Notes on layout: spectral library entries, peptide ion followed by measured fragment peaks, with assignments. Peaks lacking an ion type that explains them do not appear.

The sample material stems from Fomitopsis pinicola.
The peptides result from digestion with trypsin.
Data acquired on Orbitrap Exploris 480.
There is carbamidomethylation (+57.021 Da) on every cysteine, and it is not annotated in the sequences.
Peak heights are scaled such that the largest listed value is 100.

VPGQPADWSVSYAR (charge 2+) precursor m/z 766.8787
```text
169.133(10) [a2]
197.129(6) [b2]
283.140(45) [int PGQ]
354.211(10) [a4]
382.208(17) [b4]
496.250(8) [y4]
631.307(5) [y11-H2O^2]
682.356(9) [y6]
868.436(19) [y7]
983.459(8) [y8]
1054.477(7) [y9]
1151.545(100) [y10]
1336.634(17) [y12]
```
Match confidence: 99%

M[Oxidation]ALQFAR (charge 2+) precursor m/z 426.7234
```text
120.081(70) [immonium F]
158.093(21) [y1-NH3]
175.119(100) [y1]
191.085(55) [a2]
219.081(31) [b2]
246.156(18) [y2]
268.165(16) [b3-CH4SO]
332.164(15) [b3]
393.225(37) [y3]
394.726(21) [precursor-CH4SO^2]
418.209(15) [precursor-NH3^2]
503.274(11) [y4-H2O]
504.256(31) [y4-NH3]
521.284(64) [y4]
634.367(67) [y5]
705.407(35) [y6]
```
Match confidence: 99%

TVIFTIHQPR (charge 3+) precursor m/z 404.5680
```text
120.081(30) [immonium F]
173.128(100) [a2]
201.123(20) [b2]
269.151(14) [y4^2]
272.169(12) [y2]
449.754(15) [y7^2]
537.286(25) [y4]
751.427(29) [y6]
898.490(16) [y7]
```
Match confidence: 99%

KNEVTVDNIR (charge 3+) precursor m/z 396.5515
```text
175.119(46) [y1]
288.202(17) [y2]
372.183(23) [b3]
402.245(40) [y3]
471.254(15) [b4]
517.272(100) [y4]
554.292(19) [b5-H2O]
572.306(17) [b5]
616.340(29) [y5]
717.387(12) [y6]
```
Match confidence: 99%

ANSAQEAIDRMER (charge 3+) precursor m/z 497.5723
```text
158.091(24) [a2]
175.119(71) [y1]
186.087(42) [b2]
255.108(24) [b3-H2O]
445.730(70) [y7^2]
510.247(42) [y8^2]
565.763(52) [y9-NH3^2]
574.278(100) [y9^2]
609.802(69) [y10^2]
653.313(95) [y11^2]
```
Match confidence: 99%